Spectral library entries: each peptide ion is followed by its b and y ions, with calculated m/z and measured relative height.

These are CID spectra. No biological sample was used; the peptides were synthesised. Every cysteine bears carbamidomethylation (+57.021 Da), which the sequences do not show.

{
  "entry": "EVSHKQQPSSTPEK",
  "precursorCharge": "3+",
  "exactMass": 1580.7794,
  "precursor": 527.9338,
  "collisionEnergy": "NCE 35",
  "masses": [227.108, 229.118, 276.155, 281.148, 291.156, 316.150, 355.185, 373.190, 373.208, 419.214, 437.219, 453.209, 474.256, 501.249, 554.773, 561.288, 565.296, 581.304, 633.826, 648.320, 653.823, 677.341, 709.363, 718.344, 726.876, 745.373, 837.421, 873.431, 1129.585],
  "heights": [4, 6, 2, 1, 1, 2, 14, 63, 63, 12, 6, 5, 12, 13, 5, 13, 26, 8, 21, 26, 7, 71, 21, 33, 10, 100, 8, 5, 2],
  "assignment": ["b4 2+", "b2", "y2", "y5 2+", "b5 2+", "b3", "b6 2+", "y7 2+", "y3", "b7 2+", "y8 2+", "b4", "y4", "y9 2+", "b10 2+", "y5", "y10 2+", "b5", "y11 2+", "y6", "b12 2+", "y12 2+", "b6", "b13 2+", "y13 2+", "y7", "b7", "y8", "y10"]
}

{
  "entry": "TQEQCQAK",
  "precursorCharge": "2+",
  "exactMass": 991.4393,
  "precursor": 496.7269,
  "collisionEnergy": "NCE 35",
  "masses": [218.150, 230.114, 346.208, 359.156, 487.215, 506.239, 634.298, 763.340, 775.304, 846.341],
  "heights": [5, 35, 6, 9, 100, 15, 20, 73, 3, 1],
  "assignment": ["y2", "b2", "y3", "b3", "b4", "y4", "y5", "y6", "b6", "b7"]
}

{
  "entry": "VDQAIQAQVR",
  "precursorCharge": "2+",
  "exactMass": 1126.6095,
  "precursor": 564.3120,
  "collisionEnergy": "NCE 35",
  "masses": [175.119, 215.103, 274.187, 301.174, 343.161, 393.235, 402.246, 414.198, 457.264, 473.283, 514.778, 527.282, 601.342, 655.341, 714.426, 726.378, 785.463, 854.437, 913.521, 953.505, 1028.548],
  "heights": [6, 4, 24, 1, 18, 1, 24, 26, 33, 51, 10, 54, 100, 26, 48, 16, 31, 20, 5, 14, 2],
  "assignment": ["y1", "b2", "y2", "y5 2+", "b3", "y7 2+", "y3", "b4", "y8 2+", "y4", "y9 2+", "b5", "y5", "b6", "y6", "b7", "y7", "b8", "y8", "b9", "y9"]
}